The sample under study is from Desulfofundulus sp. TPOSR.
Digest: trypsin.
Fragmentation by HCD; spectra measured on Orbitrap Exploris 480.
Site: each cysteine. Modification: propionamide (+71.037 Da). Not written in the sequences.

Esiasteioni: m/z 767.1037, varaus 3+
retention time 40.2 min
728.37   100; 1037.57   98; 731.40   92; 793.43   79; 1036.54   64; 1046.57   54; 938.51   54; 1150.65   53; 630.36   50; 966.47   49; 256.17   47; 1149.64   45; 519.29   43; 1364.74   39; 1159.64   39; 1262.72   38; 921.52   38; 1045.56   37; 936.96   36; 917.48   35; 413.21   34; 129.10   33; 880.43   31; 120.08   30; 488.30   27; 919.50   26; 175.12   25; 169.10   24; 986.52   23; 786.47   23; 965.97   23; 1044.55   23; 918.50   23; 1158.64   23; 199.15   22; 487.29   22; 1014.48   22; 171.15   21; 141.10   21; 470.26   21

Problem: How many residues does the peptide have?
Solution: 21 residues in total.

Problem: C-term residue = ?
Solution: Arginine, written R.

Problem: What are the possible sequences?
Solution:
- SRGNVVDPLVLIDKYGVDAIR (prob. 0.99)

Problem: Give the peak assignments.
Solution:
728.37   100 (b7); 1037.57   98 (b10); 731.40   92 (unassigned); 793.43   79 (y7); 1036.54   64 (y9); 1046.57   54 (unassigned); 938.51   54 (b9); 1150.65   53 (b11); 630.36   50 (y6); 966.47   49 (unassigned); 256.17   47 (unassigned); 1149.64   45 (y10); 519.29   43 (b10^2); 1364.74   39 (unassigned); 1159.64   39 (unassigned); 1262.72   38 (y11); 921.52   38 (y8); 1045.56   37 (unassigned); 936.96   36 (unassigned); 917.48   35 (unassigned); 413.21   34 (b8^2); 129.10   33 (unassigned); 880.43   31 (unassigned); 120.08   30 (unassigned); 488.30   27 (unassigned); 919.50   26 (unassigned); 175.12   25 (y1); 169.10   24 (unassigned); 986.52   23 (unassigned); 786.47   23 (y14^2); 965.97   23 (unassigned); 1044.55   23 (unassigned); 918.50   23 (unassigned); 1158.64   23 (unassigned); 199.15   22 (VV internal); 487.29   22 (unassigned); 1014.48   22 (unassigned); 171.15   21 (VV-CO internal); 141.10   21 (unassigned); 470.26   21 (unassigned)

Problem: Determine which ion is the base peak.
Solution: Identity of m/z 728.37: b7 - the first 7 residues (SRGNVVD), charge 1+.

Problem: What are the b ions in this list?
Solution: b7, b8, b9, b10 and b11.

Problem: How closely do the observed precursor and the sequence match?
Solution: Computed m/z 767.0971, giving +8.6 ppm error.

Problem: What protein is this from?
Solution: Methionine--tRNA ligase (metG, A0A6N7IUB2, Desulfofundulus thermobenzoicus), residues 300 to 320.